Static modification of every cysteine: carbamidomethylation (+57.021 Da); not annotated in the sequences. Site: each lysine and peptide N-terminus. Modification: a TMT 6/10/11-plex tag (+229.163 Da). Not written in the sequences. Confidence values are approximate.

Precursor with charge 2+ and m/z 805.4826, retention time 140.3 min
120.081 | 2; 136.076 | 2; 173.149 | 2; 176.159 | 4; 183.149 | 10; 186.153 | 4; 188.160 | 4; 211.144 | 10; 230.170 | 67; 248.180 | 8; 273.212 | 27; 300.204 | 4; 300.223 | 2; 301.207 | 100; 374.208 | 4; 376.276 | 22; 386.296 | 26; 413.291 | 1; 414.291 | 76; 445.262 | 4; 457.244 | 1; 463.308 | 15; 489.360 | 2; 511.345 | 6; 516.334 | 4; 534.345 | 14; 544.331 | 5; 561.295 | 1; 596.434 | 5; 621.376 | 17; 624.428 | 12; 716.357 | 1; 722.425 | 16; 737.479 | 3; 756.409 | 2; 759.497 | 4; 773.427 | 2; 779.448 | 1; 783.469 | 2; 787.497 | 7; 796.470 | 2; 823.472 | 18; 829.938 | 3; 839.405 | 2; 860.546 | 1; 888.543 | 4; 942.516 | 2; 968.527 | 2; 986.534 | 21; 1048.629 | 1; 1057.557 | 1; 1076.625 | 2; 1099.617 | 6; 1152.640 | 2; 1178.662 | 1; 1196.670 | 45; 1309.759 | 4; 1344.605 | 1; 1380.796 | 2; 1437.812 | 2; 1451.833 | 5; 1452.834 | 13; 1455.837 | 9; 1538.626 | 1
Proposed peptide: ALPIYTTSASK
Confidence: 99%
Other candidates: nothing close
Error: +0.9 ppm
Matched intensity: 85%
Cleavages seen: 10 of 10
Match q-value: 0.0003
From protein: Palmitoyltransferase ZDHHC20 (ZDHHC20, Q5W0Z9)
Peak labels:
y1 376.276
y2 463.308
y3 534.345
y4 621.376
y5 722.425
y6 823.472
y7 986.534
y8 1099.617
y9 1196.670
y10 1309.759
b1 301.207
b2 414.291
b3 511.345
b4 624.428
b5 787.497
b6 888.543
b8 1076.625
y3-H2O 516.334
y7-H2O 968.527
y9-H2O 1178.662
a1 273.212
a2 386.296
a4 596.434
a5 759.497
a6 860.546
a8 1048.629
precursor-H2O++ 796.470
internal LP-CO 183.149
internal LP 211.144
internal PIY 374.208
imm. Y 136.076
whole tag 230.170

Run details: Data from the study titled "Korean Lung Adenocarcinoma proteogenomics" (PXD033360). Organism of origin: Homo sapiens. Conditions of this sample: material: lung tissue; clinical group: never-smoker lung adenocarcinoma without EGFR or ALK alteration; extract: tryptic peptides, high-pH reversed-phase fraction, global proteome; fraction: 22. Proteolysis was carried out with trypsin. Mass spectrometer: Q Exactive. Fragmentation method: HCD.